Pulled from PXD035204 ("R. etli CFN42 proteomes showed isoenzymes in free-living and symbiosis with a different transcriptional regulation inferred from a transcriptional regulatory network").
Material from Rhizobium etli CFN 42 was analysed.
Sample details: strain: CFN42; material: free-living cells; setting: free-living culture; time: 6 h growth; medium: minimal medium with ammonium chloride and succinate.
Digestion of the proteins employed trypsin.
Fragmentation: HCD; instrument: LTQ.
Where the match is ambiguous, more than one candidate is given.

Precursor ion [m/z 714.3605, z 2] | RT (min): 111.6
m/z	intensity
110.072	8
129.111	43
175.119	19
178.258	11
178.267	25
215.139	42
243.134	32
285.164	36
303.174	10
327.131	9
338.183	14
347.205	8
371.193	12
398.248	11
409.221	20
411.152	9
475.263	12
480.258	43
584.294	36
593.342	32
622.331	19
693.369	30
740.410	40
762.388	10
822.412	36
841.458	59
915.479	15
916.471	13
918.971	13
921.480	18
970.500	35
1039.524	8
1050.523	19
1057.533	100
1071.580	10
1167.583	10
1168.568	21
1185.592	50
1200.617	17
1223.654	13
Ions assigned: y1 = 175.119, y2 = 338.183, y3 = 409.221, y4 = 480.258, y5 = 593.342, y6 = 740.410, y7 = 841.458, y8 = 970.500, y9 = 1057.533, y10 = 1185.592, b2 = 243.134, b3 = 371.193, y9-H2O = 1039.524, y10-H2O = 1167.583, y10-NH3 = 1168.568, y10-H2O²⁺ = 584.294, a2 = 215.139
First choice: LEQSETFLAAYR
Posterior probability: 99%
Modified residues: none; Molecular formula: C64H98N16O21; Calculated mass: 1426.7092 Da; Explained intensity: 59%; Neutral mass: 1426.706 Da; Stretches of unproven order: L1-E2